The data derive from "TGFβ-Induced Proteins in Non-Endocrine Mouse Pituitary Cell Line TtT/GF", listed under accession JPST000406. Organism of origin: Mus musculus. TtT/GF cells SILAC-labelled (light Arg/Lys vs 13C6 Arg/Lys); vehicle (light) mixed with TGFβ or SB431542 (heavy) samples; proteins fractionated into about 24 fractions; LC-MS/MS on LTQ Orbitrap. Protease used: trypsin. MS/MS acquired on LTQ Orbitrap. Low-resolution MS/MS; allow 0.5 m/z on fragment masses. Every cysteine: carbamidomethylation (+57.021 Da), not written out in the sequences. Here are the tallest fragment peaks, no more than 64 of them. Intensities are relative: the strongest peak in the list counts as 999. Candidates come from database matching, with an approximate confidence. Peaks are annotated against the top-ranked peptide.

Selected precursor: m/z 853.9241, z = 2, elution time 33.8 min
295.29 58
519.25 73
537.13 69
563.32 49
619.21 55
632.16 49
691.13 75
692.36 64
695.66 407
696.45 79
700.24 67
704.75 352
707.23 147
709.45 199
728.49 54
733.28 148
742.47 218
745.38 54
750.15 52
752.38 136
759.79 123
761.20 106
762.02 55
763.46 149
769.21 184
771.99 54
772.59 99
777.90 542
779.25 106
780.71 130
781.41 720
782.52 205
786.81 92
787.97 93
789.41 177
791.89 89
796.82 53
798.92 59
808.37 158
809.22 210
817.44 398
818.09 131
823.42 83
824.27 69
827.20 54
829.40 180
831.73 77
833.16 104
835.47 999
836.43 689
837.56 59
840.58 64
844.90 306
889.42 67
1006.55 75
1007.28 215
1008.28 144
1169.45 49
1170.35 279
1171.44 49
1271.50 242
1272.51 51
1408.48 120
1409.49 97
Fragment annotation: 295.29 y3+ | 563.32 y5+ | 707.23 y7+ | 1007.28 y10+ | 1170.35 y11+ | 1271.50 y12+ | 1408.48 y13+ | 704.75 y13++ | 796.82 y15++ | 537.13 b5+ | 700.24 b6+ | 742.47 b14++ | 632.16 y6-H2O+ | 889.42 y9-NH3+ | 695.66 y13-H2O++ | 752.38 y14-H2O++ | 787.97 y15-H2O++ | 519.25 b5-H2O+ | 761.20 y14++ or y8-NH3+ | 844.90 p-H2O++ | 1008.28 y10+ isotope | 1171.44 y11+ isotope | 1272.51 y12+ isotope | 1409.49 y13+ isotope
Peptide: NAIHTYTQAGSHMAAK[+6.0201] (98%)
Precursor mass error: +2.0 ppm
Bond coverage: 9 of 15
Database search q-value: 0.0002
Species: Mus musculus
Neutral mass: 1705.834 Da